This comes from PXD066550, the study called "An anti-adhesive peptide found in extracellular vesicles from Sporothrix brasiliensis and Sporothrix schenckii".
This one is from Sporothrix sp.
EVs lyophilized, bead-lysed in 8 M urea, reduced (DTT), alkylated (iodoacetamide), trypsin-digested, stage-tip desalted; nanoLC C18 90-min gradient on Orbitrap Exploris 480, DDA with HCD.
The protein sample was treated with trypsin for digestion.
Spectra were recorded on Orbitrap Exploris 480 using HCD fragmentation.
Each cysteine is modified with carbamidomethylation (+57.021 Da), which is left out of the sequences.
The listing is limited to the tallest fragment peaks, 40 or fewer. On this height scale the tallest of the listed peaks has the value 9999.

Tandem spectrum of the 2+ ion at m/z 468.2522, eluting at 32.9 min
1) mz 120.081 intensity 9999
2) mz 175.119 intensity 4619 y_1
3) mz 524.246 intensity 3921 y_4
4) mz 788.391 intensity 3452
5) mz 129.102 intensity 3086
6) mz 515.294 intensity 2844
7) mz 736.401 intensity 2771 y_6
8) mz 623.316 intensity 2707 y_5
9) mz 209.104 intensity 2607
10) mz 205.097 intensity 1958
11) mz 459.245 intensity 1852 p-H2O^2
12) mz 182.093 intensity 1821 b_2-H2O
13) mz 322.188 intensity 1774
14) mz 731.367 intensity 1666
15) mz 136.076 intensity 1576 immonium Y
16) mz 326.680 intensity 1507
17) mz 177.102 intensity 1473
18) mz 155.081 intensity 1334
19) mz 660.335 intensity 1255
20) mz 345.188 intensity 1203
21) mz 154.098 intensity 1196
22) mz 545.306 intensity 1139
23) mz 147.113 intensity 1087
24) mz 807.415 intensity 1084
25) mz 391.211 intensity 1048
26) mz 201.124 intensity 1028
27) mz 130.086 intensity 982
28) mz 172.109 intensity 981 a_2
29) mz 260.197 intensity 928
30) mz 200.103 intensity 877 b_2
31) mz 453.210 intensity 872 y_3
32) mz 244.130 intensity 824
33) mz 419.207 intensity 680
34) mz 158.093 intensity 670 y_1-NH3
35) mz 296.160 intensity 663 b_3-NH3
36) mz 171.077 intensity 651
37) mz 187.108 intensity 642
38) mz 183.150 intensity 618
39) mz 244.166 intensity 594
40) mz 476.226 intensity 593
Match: QALVAYDR
Confidence: 0.99
Chemical formula: C41H66N12O13 | Monoisotopic mass: 934.4872 Da | Precursor mass error: +2.8 ppm | Explained intensity: 33% | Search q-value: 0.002 | Measured neutral mass: 934.490 Da | Residues whose order the peaks leave open: Q1-A2, Y6-D7